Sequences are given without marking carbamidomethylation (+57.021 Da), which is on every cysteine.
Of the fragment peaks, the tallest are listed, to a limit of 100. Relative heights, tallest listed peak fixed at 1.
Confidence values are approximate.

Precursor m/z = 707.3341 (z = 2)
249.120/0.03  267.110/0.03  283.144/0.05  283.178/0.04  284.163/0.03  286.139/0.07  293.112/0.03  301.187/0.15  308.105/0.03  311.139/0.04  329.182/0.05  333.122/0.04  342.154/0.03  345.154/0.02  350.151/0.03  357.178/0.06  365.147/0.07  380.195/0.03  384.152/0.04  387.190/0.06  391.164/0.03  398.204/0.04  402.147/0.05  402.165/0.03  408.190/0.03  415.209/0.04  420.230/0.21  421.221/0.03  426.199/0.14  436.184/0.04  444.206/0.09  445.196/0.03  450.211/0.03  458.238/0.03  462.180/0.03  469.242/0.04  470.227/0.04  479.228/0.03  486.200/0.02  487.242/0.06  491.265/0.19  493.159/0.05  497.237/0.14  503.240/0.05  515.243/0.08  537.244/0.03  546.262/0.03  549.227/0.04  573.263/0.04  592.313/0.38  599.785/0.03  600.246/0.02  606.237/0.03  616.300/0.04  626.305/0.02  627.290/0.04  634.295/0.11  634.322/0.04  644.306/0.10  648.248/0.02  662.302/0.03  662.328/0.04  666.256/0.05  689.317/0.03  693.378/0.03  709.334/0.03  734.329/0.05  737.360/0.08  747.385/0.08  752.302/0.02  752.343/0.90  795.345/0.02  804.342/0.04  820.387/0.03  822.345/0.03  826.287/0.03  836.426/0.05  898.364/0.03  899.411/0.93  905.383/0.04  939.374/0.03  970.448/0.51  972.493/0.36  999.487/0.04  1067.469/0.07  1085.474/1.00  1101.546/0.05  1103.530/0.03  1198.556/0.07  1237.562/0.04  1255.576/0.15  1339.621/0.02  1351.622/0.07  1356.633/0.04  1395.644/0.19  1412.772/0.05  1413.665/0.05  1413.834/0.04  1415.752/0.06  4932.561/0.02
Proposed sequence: GTGLDAFCTACLK
Posterior probability: 99%
Modified residues: only the fixed ones | Molecular formula: C59H96N16O20S2 | Monoisotopic mass: 1412.6428 Da | Error: +7.7 ppm | Intensity explained: 65% | Precursor neutral mass: 1412.654 Da
Labelled peaks: 286.14 is int. GLD, 301.19 is a4, 308.11 is int. FC, 329.18 is b4, 333.12 is int. CTA, 357.18 is int. GLDA, 387.19 is int. TGLD, 420.23 is y3, 426.20 is b5-H2O, 444.21 is b5, 450.21 is y7 2+, 491.27 is y4, 497.24 is b6-H2O, 515.24 is b6, 592.31 is y5, 599.79 is y10 2+, 644.31 is b7-H2O, 734.33 is y6-H2O, 752.34 is y6, 804.34 is b8-H2O, 822.35 is b8, 899.41 is y7, 905.38 is b9-H2O, 970.45 is y8, 1067.47 is y9-H2O, 1085.47 is y9, 1198.56 is y10, 1237.56 is y11-H2O, 1255.58 is y11, 1339.62 is y12-NH3, 1356.63 is y12

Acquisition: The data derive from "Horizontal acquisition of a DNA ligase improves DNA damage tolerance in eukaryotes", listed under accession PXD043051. Species sampled: Adineta vaga. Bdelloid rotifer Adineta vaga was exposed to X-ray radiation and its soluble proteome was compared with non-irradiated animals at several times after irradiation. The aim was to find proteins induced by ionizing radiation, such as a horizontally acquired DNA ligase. Sample conditions: material: whole animal soluble protein extract. Protease used: trypsin. The experiment used timsTOF Pro as its mass spectrometer.